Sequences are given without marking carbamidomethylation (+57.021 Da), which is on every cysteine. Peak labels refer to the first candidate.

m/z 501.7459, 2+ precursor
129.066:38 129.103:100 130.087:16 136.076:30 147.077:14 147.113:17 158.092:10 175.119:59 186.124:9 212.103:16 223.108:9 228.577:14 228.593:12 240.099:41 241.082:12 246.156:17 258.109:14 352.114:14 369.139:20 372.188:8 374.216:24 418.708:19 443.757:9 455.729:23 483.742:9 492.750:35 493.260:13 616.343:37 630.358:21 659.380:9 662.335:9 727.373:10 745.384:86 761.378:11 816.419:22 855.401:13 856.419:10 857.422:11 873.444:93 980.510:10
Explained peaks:
* 175.119 = y_1+ +R
* 246.156 = y_2+ +A
* 374.216 = y_3+ +Q
* 616.343 = y_5+ +LE
* 745.384 = y_6+ +E
* 873.444 = y_7+ +Q
* 258.109 = b_2+ +EQ
* 158.092 = y_1-NH3+
* 727.373 = y_6-H2O+
* 856.419 = y_7-NH3+
* 240.099 = b_2-H2O+
* 241.082 = b_2-NH3+
* 369.139 = b_3-H2O+
* 857.422 = y_7-NH3+ 13C
Top candidate: EQELEQAR - confident, 99%
Mods: none; Formula: C40H67N13O17; Matched intensity: 47%; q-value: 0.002; Protein: Rootletin (CROCC, Q5TZA2); Residues: 847-854; Organism: Homo sapiens; Residues whose order the peaks leave open: L4-E5

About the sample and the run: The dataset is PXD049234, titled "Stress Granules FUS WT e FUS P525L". Origin (species): Homo sapiens. Recorded for this sample: material: stress granule immunoprecipitate; genotype: FUS P525L; treatment: anti-GFP pull-down (GFP-G3BP1); stress: sodium arsenite 0.5 mM. Proteins were digested with trypsin. The fragmentation method was HCD, and the measurements were made on Orbitrap Exploris 480.